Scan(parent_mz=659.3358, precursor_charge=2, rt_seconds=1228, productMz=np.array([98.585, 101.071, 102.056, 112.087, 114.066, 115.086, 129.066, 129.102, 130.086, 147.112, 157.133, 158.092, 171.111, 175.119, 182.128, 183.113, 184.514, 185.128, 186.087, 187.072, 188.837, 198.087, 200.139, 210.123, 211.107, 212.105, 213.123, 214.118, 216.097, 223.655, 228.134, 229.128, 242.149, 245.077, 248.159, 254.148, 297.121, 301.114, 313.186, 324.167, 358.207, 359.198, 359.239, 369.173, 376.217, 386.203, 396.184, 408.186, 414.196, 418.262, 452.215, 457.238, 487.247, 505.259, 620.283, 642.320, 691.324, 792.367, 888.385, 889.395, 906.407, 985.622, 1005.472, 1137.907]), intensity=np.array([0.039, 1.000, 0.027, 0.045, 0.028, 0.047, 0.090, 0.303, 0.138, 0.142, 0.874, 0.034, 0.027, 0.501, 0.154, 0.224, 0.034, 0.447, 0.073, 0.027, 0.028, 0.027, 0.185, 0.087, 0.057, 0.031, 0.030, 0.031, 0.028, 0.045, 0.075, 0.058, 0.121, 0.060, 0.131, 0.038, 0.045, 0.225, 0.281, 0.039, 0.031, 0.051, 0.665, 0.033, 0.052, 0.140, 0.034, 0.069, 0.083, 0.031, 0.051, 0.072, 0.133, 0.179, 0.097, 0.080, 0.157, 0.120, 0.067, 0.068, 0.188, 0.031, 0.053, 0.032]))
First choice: ALQVNTADEQTK [99%]
Modifications: none
Chemical formula: C54H92N16O22
Monoisotopic mass: 1316.6572 Da
Precursor error: -0.1 ppm
Source protein: Protein GrpE (grpE, A0A0B6ANH4)
Position in protein: 98-109
Peak identities:
ion	m/z
immonium Q	101.071
immonium E	102.056
y1-H2O	129.102
y1-NH3	130.086
y1	147.112
a2	157.133
b2	185.128
y2	248.159
b3	313.186
y3-H2O	358.207
y3	376.217
internal VNTA	386.203
y4-H2O	487.247
y4	505.259
y5	620.283
y6	691.324
y7	792.367
y8-NH3	889.395
y8	906.407
y9	1005.472

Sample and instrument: Sample species: Priestia megaterium NBRC 15308 = ATCC 14581. Recorded for this sample: strain: NBRC 15308 (ATCC 14581). Enzymatic digestion was performed using trypsin. The mass spectrometer used for acquisition was Q Exactive.